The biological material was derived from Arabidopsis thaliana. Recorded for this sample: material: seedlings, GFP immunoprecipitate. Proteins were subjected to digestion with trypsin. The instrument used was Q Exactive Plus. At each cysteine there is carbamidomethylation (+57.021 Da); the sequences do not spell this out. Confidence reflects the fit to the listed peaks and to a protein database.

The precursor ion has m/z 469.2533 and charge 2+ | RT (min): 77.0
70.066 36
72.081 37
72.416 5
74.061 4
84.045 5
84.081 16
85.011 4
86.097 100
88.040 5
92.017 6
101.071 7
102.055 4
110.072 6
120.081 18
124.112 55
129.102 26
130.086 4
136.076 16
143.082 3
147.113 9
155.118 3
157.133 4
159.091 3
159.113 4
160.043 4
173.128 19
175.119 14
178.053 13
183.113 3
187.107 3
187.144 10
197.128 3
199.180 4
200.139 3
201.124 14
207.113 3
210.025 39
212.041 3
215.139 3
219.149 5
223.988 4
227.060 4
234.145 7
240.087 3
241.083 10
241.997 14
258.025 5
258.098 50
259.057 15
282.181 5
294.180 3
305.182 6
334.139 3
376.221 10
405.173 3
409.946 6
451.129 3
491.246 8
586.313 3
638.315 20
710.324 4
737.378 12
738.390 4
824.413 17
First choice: LSVFDAASK
P(correct): 0.99
Mods: none | Monoisotopic mass: 936.4916 Da
Matched peaks: 86.097 is L/I immonium, 72.081 is V immonium, 129.102 is y1-H2O, 638.315 is y6, 173.128 is a2, 120.081 is F immonium, 824.413 is y8, 84.081 is K-NH3 immonium, 201.124 is b2, 737.378 is y7, 376.221 is y4, 147.113 is y1, 491.246 is y5, 234.145 is y2, 305.182 is y3, 282.181 is b3-H2O, 88.040 is D immonium, 130.086 is y1-NH3, 334.139 is internal FDA, 183.113 is b2-H2O